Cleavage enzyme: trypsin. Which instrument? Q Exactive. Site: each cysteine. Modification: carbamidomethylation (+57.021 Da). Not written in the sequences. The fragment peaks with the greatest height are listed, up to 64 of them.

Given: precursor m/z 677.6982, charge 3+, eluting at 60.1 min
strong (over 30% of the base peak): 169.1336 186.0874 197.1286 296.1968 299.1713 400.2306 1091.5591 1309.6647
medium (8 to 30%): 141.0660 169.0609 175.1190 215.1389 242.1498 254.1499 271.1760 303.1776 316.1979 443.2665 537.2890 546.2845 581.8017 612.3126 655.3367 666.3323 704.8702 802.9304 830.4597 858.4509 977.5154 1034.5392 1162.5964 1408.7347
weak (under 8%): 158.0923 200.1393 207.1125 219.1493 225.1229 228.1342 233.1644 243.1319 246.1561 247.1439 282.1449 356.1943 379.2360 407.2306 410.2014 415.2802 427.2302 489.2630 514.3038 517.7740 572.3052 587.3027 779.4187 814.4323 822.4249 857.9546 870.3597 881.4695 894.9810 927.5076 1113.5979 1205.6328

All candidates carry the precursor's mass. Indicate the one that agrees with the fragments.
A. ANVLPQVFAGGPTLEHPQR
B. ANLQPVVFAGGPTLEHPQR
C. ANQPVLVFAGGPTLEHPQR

B, i.e. ANLQPVVFAGGPTLEHPQR. Matched ions (b and y): 19 for A, 22 for B and 19 for C.

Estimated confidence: 0.99
Fragment matches: {"158.0923": "a2", "169.0609": "b2-NH3", "169.1336": "internal-PV-CO", "175.1190": "y1", "186.0874": "b2", "197.1286": "internal-PV", "200.1393": "internal-NL-CO", "215.1389": "internal-TL", "219.1493": "internal-VF-CO", "225.1229": "internal-LE-H2O", "228.1342": "internal-NL", "242.1498": "internal-LQ", "243.1319": "internal-LE", "247.1439": "internal-VF", "271.1760": "a3", "282.1449": "b3-NH3", "296.1968": "internal-PVV", "299.1713": "b3", "303.1776": "y2", "356.1943": "internal-NLQ", "400.2306": "y3", "410.2014": "b4-NH3", "427.2302": "b4", "443.2665": "internal-PVVF", "489.2630": "y8++", "514.3038": "internal-PVVFA", "517.7740": "y9++", "537.2890": "y4", "546.2845": "y10++", "581.8017": "y11++", "655.3367": "y12++", "666.3323": "y5", "704.8702": "y13++", "779.4187": "y6", "802.9304": "y15++", "857.9546": "y16-H2O++", "858.4509": "y16-NH3++", "977.5154": "y8", "1034.5392": "y9", "1091.5591": "y10", "1162.5964": "y11", "1309.6647": "y12", "1408.7347": "y13"}